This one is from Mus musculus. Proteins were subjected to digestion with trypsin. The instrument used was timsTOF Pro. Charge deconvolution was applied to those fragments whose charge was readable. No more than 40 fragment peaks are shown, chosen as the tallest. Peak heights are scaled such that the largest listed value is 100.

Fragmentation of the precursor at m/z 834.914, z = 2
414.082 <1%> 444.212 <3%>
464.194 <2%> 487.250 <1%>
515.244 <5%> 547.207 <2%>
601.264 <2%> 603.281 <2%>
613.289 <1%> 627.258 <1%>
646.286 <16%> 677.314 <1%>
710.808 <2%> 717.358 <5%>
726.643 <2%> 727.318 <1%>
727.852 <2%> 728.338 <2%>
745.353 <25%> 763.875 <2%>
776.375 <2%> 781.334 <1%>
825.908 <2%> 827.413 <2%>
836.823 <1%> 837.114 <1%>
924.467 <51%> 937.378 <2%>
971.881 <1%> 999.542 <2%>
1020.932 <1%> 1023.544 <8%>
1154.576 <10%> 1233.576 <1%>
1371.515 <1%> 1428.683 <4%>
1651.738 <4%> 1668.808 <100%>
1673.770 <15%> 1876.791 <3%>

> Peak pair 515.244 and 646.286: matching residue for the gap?
Taking the difference yields 131.042, in agreement with methionine (M), residue mass 131.040.

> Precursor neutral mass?
Taking the proton mass 1.00728 off the m/z and then multiplying by 2 gives 1667.813 Da.

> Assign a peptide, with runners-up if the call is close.
* AAVSDAMVPK(hib)SSYEK (confidence 0.85)
* something unlisted (confidence 0.15)

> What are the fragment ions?
1668.808: prec, 924.467: y7, 745.353: b8, 646.286: b7, 1154.576: y9, 1023.544: y8, 717.358: a8, 515.244: b6, 444.212: b5, 763.875: y13^2+, 827.413: y6, 825.908: prec-18^2+, 613.289: y5, 487.250: a6

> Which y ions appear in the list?
y5, y6, y7, y8, y9 and y13.

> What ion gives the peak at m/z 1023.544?
m/z 1023.544 is assigned as y8, that is, the last 8 residues (VPKSSYEK), charge 1+.

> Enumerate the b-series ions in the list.
b5, b6, b7 and b8.